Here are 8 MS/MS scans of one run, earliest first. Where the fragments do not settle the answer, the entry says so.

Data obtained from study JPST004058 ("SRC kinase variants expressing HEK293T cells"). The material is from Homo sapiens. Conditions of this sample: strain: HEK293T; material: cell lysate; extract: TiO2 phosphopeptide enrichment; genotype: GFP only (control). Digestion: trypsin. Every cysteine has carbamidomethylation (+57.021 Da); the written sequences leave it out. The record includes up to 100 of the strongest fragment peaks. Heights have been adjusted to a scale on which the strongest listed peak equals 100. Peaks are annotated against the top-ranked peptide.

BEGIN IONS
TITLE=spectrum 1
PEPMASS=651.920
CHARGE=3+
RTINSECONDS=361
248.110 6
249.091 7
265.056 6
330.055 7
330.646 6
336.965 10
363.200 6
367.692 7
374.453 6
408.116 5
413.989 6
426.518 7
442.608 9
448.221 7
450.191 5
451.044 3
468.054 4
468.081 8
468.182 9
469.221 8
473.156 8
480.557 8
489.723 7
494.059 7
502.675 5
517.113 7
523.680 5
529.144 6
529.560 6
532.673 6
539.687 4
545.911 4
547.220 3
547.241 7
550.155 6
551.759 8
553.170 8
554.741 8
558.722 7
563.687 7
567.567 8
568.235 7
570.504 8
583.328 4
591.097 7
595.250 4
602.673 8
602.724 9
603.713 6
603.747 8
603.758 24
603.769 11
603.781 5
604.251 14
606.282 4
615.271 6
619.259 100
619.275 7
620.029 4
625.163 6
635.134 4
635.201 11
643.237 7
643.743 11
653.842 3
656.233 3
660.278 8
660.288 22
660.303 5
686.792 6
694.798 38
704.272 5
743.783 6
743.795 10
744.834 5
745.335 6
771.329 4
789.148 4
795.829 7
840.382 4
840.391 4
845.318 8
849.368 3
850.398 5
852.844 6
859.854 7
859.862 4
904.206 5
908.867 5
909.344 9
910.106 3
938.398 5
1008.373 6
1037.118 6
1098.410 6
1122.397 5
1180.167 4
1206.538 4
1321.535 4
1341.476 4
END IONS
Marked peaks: 367.692 y6^2 | 489.723 y8^2 | 547.241 y9^2 | 743.783 y12^2 | 468.182 b4 | 553.170 b9^2 | 694.798 y12-H3PO4^2 | 795.829 y14-H3PO4^2 | 859.862 y15-H3PO4^2 | 248.110 b2-H2O | 547.220 b5-H2O | 1122.397 b10-H3PO4 | 704.272 b12-H3PO4^2 | 619.259 p-H3PO4^3
Assignment: HQSDPS[+79.9663]EDEDERSSQK
Est. probability: 99%
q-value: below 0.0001

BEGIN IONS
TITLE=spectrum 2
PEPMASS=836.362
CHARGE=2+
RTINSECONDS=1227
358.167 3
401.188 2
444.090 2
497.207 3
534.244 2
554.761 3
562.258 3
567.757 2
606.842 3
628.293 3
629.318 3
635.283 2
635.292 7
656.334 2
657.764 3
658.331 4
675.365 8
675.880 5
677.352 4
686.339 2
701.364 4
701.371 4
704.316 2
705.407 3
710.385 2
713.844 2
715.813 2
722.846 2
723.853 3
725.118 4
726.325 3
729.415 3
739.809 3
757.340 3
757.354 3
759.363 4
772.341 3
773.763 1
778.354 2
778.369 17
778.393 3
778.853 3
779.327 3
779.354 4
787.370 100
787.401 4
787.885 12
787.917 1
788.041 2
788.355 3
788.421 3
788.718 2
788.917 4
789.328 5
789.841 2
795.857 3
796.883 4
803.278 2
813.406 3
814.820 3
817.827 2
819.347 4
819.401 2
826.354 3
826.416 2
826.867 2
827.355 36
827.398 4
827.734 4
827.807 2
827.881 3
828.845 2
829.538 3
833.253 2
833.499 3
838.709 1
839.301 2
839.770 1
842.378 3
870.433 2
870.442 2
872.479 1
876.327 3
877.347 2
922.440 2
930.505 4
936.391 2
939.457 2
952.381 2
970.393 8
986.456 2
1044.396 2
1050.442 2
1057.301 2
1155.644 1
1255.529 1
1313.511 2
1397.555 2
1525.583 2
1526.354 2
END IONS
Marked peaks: 534.244 y4 | 635.292 y5 | 1044.396 y8 | 628.293 b5 | 757.354 b6 | 870.433 b7 | 1525.583 b12 | 704.316 y6-H3PO4 | 722.846 y12-H3PO4^2 | 497.207 b4-H2O | 939.457 b8-H3PO4 | 787.370 p-H3PO4^2 | 827.355 p-H2O^2
Assignment: ENRDIEIS[+79.9663]TEEEK
Est. probability: 98%
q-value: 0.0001

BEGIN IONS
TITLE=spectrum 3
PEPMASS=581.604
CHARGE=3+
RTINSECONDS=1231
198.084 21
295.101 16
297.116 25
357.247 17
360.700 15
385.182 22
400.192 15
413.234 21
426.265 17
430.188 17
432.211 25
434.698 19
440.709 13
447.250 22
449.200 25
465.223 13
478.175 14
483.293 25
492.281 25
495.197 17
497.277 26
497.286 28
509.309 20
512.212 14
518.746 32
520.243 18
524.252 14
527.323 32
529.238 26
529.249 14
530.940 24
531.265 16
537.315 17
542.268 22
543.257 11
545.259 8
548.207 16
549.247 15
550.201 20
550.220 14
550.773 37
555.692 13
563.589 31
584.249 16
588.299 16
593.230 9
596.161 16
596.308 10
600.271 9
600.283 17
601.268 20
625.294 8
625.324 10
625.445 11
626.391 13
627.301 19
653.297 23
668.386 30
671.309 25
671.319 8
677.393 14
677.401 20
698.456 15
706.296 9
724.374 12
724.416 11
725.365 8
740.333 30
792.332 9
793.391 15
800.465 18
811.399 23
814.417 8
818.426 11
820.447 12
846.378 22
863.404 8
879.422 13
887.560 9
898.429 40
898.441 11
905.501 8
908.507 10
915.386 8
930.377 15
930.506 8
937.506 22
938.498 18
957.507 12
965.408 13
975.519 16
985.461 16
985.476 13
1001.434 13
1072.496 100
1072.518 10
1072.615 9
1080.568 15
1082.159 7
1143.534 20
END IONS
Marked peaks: 357.247 y3 | 524.252 y4 | 625.294 y5 | 724.374 y6 | 811.399 y7 | 898.429 y8 | 985.461 y9 | 1072.496 y10 | 1143.534 y11 | 529.238 b5 | 600.271 b6 | 671.309 b7 | 426.265 y4-H3PO4 | 527.323 y5-H3PO4 | 626.391 y6-H3PO4 | 793.391 y7-H2O | 800.465 y8-H3PO4 | 440.709 y8-H2O^2 | 297.116 b3-NH3 | 512.212 b5-NH3 | 653.297 b7-H2O | 740.333 b8-H2O | 915.386 b10-NH3 | 1001.434 b11-H2O
Assignment: QGQSQAASSSSVTS[+79.9663]PIK
Est. probability: 98%
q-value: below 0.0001

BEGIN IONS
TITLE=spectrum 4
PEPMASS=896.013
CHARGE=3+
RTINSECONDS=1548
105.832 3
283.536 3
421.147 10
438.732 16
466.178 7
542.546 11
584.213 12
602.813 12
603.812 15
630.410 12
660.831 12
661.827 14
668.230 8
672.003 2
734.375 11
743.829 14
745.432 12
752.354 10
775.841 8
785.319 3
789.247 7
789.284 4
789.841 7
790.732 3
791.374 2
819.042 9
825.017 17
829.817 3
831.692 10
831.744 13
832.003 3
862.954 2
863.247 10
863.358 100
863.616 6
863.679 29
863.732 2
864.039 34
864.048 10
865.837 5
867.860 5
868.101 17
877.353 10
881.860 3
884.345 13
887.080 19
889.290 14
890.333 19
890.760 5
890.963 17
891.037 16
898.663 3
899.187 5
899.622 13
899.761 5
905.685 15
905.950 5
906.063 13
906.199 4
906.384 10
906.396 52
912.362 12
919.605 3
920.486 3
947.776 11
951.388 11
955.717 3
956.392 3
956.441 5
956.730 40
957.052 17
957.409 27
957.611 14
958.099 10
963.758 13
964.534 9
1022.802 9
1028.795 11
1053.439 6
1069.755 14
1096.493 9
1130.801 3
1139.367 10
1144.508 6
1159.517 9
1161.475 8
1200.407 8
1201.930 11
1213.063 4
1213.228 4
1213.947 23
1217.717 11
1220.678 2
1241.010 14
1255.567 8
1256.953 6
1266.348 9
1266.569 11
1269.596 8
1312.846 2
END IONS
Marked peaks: 630.410 y5 | 602.813 y10^2 | 743.829 y12^2 | 1200.407 b10 | 863.247 b14^2 | 1028.795 b17^2 | 668.230 b7-H3PO4 | 863.358 p-H3PO4^3 | 890.333 p-NH3^3
Assignment: [-17.0265]-QNGSNDS[+79.9663]DRYS[+79.9663]DNEEDSKIELK
Est. probability: 15%
Next best: [-17.0265]-QNGS[+79.9663]NDSDRYS[+79.9663]DNEEDSKIELK (confidence 10%); [-17.0265]-QNGSNDS[+79.9663]DRY[+79.9663]SDNEEDSKIELK (confidence 5%); [-17.0265]-QNGSNDS[+79.9663]DRYSDNEEDS[+79.9663]KIELK (confidence 5%); another sequence or form (confidence 65%)
Positional isomers that this scan does not fully resolve.

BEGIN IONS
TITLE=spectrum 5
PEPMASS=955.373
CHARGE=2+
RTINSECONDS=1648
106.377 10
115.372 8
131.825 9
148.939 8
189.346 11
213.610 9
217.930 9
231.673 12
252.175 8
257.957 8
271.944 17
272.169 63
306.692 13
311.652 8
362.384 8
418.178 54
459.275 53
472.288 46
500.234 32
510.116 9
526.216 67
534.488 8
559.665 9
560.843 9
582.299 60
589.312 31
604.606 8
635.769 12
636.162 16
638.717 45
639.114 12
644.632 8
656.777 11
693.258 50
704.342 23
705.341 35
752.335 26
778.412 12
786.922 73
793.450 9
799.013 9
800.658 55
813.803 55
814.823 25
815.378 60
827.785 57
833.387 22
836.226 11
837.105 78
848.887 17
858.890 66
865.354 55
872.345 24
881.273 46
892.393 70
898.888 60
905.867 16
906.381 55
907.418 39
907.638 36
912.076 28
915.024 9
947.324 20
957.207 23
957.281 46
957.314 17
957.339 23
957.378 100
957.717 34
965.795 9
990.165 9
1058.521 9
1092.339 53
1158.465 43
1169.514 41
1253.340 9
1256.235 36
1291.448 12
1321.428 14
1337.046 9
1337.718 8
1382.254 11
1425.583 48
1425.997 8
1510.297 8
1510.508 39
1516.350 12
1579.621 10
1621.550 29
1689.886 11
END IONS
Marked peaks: 272.169 y2 | 589.312 y5 | 704.342 y6 | 833.387 y7 | 827.785 y13^2 | 1321.428 b11 | 815.378 y7-H2O | 582.299 b6-H3PO4 | 1621.550 b14-NH3 | 906.381 p-H3PO4^2
Assignment: LAAQES[+79.9663]S[+79.9663]ETEDMSVPR
Est. probability: 60%
Next best: LAAQES[+79.9663]SET[+79.9663]EDMSVPR (confidence 25%); LAAQESS[+79.9663]ET[+79.9663]EDMSVPR (confidence 5%)
Positional isomers that this scan does not fully resolve.

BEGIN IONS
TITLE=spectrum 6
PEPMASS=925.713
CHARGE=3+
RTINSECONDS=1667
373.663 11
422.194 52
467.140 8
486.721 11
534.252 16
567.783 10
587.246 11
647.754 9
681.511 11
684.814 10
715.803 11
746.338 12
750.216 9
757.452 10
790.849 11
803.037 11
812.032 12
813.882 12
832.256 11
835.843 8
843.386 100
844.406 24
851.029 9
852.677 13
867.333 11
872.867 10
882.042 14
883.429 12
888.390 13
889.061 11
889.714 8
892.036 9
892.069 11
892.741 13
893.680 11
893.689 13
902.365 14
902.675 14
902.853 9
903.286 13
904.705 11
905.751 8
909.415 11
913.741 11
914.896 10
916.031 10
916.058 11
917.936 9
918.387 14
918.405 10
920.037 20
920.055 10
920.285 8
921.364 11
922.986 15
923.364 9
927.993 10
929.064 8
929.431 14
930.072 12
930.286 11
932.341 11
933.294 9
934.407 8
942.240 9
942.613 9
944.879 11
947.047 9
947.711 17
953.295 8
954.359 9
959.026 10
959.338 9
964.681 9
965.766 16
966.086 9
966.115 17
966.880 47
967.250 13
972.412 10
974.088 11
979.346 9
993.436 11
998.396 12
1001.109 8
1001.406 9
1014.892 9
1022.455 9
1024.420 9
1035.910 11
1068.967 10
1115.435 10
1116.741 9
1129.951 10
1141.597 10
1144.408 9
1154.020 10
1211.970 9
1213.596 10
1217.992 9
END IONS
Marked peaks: 534.252 y5 | 746.338 y7 | 373.663 y7^2 | 843.386 y8 | 422.194 y8^2 | 972.412 y9 | 486.721 y9^2 | 979.346 y17^2 | 567.783 b10^2 | 715.803 b12^2 | 902.365 b15^2 | 966.880 b16^2 | 920.037 p-NH3^3
Assignment: RYGLLQSSDNS[+79.9663]EDEEEPPDNADSK
Est. probability: 50%
Next best: RY[+79.9663]GLLQSSDNSEDEEEPPDNADSK (confidence 15%); RYGLLQSS[+79.9663]DNSEDEEEPPDNADSK (confidence 15%); RYGLLQS[+79.9663]SDNSEDEEEPPDNADSK (confidence 5%)
Positional isomers that this scan does not fully resolve.

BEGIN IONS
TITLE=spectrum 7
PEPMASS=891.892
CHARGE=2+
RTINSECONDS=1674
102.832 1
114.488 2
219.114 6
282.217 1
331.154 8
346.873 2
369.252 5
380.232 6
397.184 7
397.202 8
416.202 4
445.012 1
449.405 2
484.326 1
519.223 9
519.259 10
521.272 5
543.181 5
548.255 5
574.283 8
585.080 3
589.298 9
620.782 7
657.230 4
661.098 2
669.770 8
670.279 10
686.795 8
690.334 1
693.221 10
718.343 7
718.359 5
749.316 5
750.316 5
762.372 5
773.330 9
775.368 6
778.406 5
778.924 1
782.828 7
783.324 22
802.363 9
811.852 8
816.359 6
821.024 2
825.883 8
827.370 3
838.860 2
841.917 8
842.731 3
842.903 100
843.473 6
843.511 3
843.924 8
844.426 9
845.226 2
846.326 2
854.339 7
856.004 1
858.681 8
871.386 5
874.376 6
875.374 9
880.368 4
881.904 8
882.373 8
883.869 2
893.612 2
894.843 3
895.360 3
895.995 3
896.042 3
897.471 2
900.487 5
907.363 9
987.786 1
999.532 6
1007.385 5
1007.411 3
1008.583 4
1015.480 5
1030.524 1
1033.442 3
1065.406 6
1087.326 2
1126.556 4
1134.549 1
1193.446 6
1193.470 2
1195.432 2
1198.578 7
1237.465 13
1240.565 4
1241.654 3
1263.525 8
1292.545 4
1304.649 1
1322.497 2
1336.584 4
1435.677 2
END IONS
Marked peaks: 543.181 y4 | 657.230 y5 | 907.363 y7 | 1237.465 y10 | 669.770 y11^2 | 762.372 b7 | 1126.556 b10 | 1240.565 y11-H3PO4 | 620.782 y11-H3PO4^2 | 782.828 y13-H2O^2 | 783.324 y13-NH3^2 | 842.903 p-H3PO4^2
Assignment: LSIMTSENHLNNS[+79.9663]DK
Est. probability: 90%
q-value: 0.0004

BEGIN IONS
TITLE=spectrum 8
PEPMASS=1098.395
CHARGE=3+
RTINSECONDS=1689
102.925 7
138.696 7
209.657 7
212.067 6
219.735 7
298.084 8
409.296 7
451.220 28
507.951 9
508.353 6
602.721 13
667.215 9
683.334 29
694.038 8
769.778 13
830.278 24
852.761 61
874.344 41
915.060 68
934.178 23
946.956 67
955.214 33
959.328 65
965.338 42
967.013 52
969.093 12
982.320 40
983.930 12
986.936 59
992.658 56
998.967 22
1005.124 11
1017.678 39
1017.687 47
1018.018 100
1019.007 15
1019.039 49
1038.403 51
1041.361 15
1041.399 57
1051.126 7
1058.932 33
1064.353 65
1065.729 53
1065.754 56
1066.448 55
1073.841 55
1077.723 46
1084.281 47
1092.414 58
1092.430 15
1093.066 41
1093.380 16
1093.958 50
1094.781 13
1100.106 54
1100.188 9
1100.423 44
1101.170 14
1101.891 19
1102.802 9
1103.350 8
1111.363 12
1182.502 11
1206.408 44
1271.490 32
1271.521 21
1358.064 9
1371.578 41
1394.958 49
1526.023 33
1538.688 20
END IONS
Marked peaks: 1206.408 y9 | 852.761 y13^2 | 1526.023 y24^2 | 1017.678 y24^3 | 1101.891 b18^2 | 451.220 b4-H2O | 1093.380 b18-NH3^2 | 1065.729 p-H3PO4^3 | 1018.018 y24^3 13C
Assignment: EIPEDVDM[+15.9949]EEEKESEDS[+79.9663]DEENDFT[+79.9663]EK
Est. probability: 35%
Next best: EIPEDVDM[+15.9949]EEEKES[+79.9663]EDSDEENDFT[+79.9663]EK (confidence 20%); EIPEDVDM[+15.9949]EEEKES[+79.9663]EDS[+79.9663]DEENDFTEK (confidence 5%); another sequence or form (confidence 40%)
Positional isomers that this scan does not fully resolve.